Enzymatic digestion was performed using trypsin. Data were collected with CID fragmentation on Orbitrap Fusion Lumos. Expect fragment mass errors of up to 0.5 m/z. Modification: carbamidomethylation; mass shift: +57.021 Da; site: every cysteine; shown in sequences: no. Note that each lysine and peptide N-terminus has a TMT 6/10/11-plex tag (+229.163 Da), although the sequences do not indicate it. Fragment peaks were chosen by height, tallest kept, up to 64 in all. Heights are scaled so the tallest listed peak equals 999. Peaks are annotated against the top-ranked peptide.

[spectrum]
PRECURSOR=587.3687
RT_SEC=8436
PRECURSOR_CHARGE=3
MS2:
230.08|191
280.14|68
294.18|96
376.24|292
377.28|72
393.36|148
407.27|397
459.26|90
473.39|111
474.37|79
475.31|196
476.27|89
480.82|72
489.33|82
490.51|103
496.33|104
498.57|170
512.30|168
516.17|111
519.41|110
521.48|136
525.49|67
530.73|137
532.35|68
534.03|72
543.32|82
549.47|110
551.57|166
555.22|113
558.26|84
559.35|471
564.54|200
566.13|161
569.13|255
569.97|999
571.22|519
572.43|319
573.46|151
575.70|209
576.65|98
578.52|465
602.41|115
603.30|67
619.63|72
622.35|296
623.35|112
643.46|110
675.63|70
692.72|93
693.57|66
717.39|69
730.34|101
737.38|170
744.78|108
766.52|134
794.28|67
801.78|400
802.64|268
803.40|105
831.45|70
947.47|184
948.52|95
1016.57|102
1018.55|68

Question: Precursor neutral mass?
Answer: Take the m/z, subtract 1.00728, multiply what remains by 3, and you get 1759.084 Da.

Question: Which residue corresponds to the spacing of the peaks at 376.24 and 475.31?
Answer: The spacing comes out at 99.07. That corresponds to valine (V), residue mass 99.07.

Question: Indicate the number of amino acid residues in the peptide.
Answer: 9 amino acid residues.

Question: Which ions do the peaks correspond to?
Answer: y_1 +K at 376.24, y_2 +V at 475.31, y_3 +F at 622.35, y_4 +D at 737.38, y_6 +PL at 947.47, b_1^2 +K at 294.18, b_3^2 +PE at 407.27, b_5^2 +PL at 512.30, b_6^2 +D at 569.97, b_7^2 +F at 643.46, y_8-H2O^2 at 578.52, a_1 at 559.35, y_1 isotope at 377.28, y_3 isotope at 623.35, y_6 isotope at 948.52

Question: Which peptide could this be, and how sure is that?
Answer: KPEPLDFVK (very high)

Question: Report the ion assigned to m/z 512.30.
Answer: mz=512.30; ion=b_5^2; description=the first 5 residues (KPEPL), charge 2+

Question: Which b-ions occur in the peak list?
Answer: b1, b3, b5, b6 and b7.